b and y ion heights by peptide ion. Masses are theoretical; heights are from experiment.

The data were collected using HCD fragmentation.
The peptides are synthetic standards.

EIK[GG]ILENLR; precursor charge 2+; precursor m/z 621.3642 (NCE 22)
175.119 <19> [y1]
288.203 <14> [y2]
402.246 <17> [y3]
485.272 <28> [b3]
500.301 <100> [y7(2+)]
531.289 <45> [y4]
556.843 <10> [y8(2+)]
598.356 <18> [b4]
644.373 <83> [y5]
711.440 <9> [b5]
757.457 <71> [y6]
999.595 <20> [y7]

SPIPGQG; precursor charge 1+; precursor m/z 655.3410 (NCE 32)
185.092 <7> [b2]
204.098 <12> [y2]
261.119 <9> [y3]
298.176 <6> [b3]
358.172 <100> [y4]
395.229 <2> [b4]
471.256 <5> [y5]

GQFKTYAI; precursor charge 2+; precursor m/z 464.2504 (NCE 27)
132.102 <100> [y1]
186.087 <73> [b2]
203.139 <34> [y2]
333.156 <9> [b3]
461.251 <4> [b4]
467.250 <6> [y4]
562.298 <9> [b5]
595.345 <24> [y5]
725.362 <29> [b6]
742.413 <93> [y6]
796.399 <58> [b7]

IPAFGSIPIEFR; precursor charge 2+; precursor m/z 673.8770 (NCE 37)
175.119 <16> [y1]
211.144 <36> [b2]
282.181 <15> [b3]
322.187 <43> [y2]
429.250 <2> [b4]
451.230 <5> [y3]
564.314 <3> [y4]
573.303 <3> [b6]
617.335 <3> [y11(2+)]
661.367 <100> [y5]
774.451 <13> [y6]
861.483 <18> [y7]
918.504 <66> [y8]
1065.573 <64> [y9]
1136.610 <51> [y10]
1233.663 <10> [y11]

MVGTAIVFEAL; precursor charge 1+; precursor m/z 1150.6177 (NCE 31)
132.102 <8> [y1]
203.139 <6> [y2]
231.116 <32> [b2]
288.138 <13> [b3]
332.182 <4> [y3]
389.185 <20> [b4]
460.222 <100> [b5]
573.307 <95> [b6]
672.375 <30> [b7]
819.443 <9> [b8]
948.486 <6> [b9]

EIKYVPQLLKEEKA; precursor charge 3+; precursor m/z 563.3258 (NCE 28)
218.150 <13> [y2]
243.134 <13> [b2]
302.669 <7> [y5(2+)]
347.193 <20> [y3]
359.211 <13> [y6(2+)]
415.753 <13> [y7(2+)]
429.740 <7> [b7(2+)]
476.235 <13> [y4]
528.308 <100> [y9(2+)]
577.843 <27> [y10(2+)]
604.330 <40> [y5]
633.361 <20> [b5]
659.374 <47> [y11(2+)]
717.414 <33> [y6]
723.422 <47> [y12(2+)]
735.914 <13> [b12(2+)]
830.498 <27> [y7]
858.472 <13> [b7]
1055.609 <20> [y9]

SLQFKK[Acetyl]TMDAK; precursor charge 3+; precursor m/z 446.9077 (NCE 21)
147.113 <8> [y1]
201.123 <38> [b2]
218.150 <21> [y2]
329.182 <6> [b3]
333.177 <2> [y3]
432.236 <2> [y7(2+)]
438.253 <6> [b7(2+)]
464.217 <4> [y4]
505.771 <37> [y8(2+)]
561.287 <84> [b9(2+)]
565.265 <5> [y5]
569.800 <100> [y9(2+)]
626.342 <6> [y10(2+)]
735.371 <2> [y6]
863.466 <2> [y7]